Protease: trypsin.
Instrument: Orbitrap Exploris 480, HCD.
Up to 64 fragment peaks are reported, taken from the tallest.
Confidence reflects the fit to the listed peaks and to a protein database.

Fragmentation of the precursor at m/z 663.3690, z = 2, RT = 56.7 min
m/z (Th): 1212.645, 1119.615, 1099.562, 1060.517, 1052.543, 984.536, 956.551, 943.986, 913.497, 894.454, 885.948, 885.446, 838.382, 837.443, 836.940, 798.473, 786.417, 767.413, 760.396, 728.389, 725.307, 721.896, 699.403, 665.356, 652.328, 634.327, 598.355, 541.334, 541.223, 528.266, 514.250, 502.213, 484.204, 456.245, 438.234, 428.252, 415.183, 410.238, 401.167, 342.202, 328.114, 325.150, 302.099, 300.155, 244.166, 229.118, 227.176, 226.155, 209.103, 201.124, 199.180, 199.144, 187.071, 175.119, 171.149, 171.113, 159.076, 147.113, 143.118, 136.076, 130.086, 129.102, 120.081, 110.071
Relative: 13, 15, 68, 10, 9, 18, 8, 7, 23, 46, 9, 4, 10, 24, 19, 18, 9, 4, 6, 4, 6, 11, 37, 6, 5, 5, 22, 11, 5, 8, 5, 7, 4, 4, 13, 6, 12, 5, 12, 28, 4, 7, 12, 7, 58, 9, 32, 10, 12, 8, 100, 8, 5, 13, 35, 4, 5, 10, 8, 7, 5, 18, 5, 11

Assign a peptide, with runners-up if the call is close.
ILDADVTGPSIPK
Certainty: very strong

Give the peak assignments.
{"a2+": 199.180, "y11+": 1099.562, "y2+": 244.166, "y7+": 699.403, "b2+": 227.176, "b3+": 342.202, "y9+": 913.497, "y6+": 598.355, "y8+": 798.473, "y1-H2O+": 129.102, "y10+": 984.536, "y12+": 1212.645, "internal-LDAD": 415.183, "internal-DADV": 401.167, "internal-DAD": 302.099, "y5+": 541.334, "y1+": 147.113, "y2-H2O+": 226.155, "internal-LD": 229.118, "internal-VT": 201.124, "b5+": 528.266, "internal-LDA": 300.155, "y1-NH3+": 130.086, "internal-TG": 159.076, "internal-DA": 187.071, "b7+": 728.389}

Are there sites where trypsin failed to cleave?
None.

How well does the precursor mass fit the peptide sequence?
Compared with the calculated m/z (663.3692), the error amounts to -0.3 ppm.

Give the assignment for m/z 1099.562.
You are looking at y11+ at m/z 1099.562, which corresponds to the last 11 residues (DADVTGPSIPK), charge 1+.